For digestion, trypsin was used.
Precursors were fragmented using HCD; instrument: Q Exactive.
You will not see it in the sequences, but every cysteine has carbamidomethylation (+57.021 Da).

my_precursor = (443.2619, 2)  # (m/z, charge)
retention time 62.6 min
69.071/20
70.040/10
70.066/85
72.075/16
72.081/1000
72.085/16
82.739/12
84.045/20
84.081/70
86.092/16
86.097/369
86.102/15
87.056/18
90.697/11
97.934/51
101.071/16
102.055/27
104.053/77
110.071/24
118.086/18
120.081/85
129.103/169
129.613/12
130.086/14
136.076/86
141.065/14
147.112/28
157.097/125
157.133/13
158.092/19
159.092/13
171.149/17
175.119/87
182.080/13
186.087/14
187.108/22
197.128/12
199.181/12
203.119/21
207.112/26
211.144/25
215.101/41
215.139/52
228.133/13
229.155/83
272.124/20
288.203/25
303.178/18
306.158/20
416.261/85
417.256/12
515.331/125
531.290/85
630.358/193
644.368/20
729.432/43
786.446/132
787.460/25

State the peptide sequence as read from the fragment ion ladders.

The neutral mass of the precursor (m/z 443.2619, 2+) is 884.509 Da.

Beginning at water plus a proton (19.018), read the y ions from the C-terminus:
y1 175.119: +156.101 = R
y2 303.178: +128.059 = Q
y3 416.261: +113.083 = L/I
y4 515.331: +99.070 = V
y5 630.358: +115.027 = D
y6 729.432: +99.074 = V
y7 786.446: +57.014 = G
Gap between the last y ion and the whole peptide (MH+): 99.07 = V

Spectrum assigned to VGVDVLQR (calc. 884.508 Da). Note that the steps do not separate L from I.

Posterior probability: 0.99
Assigned peaks:
72.081  imm(V)
84.045  imm(Q-NH3)
86.097  imm(L/I)
101.071  imm(Q)
129.103  a2
157.097  b2
158.092  y1-NH3
175.119  y1
187.108  internal VD-CO
215.101  internal VD
272.124  internal GVD
303.178  y2
416.261  y3
515.331  y4
630.358  y5
729.432  y6
786.446  y7